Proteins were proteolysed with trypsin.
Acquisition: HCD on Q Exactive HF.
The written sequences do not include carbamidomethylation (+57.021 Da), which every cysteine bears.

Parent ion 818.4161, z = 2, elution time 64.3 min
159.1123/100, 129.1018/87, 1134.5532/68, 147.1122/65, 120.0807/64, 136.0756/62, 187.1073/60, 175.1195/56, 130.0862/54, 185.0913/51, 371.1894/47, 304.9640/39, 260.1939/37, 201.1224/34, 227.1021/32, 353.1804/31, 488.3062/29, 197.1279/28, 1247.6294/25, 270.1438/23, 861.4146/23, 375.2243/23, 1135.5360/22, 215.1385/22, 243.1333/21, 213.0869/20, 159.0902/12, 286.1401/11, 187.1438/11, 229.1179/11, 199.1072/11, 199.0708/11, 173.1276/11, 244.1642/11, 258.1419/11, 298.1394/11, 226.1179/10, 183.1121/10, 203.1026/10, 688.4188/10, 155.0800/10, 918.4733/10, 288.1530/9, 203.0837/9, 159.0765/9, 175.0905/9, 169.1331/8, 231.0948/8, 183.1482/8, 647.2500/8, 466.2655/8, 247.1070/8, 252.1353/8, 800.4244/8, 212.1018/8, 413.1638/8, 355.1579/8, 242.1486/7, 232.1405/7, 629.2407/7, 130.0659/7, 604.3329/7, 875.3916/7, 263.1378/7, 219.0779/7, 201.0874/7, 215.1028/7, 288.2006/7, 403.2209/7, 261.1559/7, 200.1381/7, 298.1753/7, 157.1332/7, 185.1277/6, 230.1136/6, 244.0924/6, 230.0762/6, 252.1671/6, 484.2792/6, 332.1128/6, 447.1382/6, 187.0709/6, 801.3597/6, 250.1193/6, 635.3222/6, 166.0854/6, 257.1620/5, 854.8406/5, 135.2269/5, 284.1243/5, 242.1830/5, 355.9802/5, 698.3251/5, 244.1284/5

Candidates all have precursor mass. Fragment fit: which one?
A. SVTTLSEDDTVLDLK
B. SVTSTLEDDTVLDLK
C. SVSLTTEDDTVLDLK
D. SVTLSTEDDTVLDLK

The answer is A. For the b and y ions, the match counts are 10 for A, 8 for B, 7 for C and 8 for D.

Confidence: secure, 99%
Fragment assignments: y1-H2O at 129.1018 | y1-NH3 at 130.0862 | y1 at 147.1122 | a2 at 159.1123 | b2 at 187.1073 | y2-H2O at 242.1830 | y2 at 260.1939 | b3-H2O at 270.1438 | b3 at 288.1530 | b4-H2O at 371.1894 | y3 at 375.2243 | b5-H2O at 484.2792 | y4 at 488.3062 | y6 at 688.4188 | y8 at 918.4733 | y10 at 1134.5532 | y11 at 1247.6294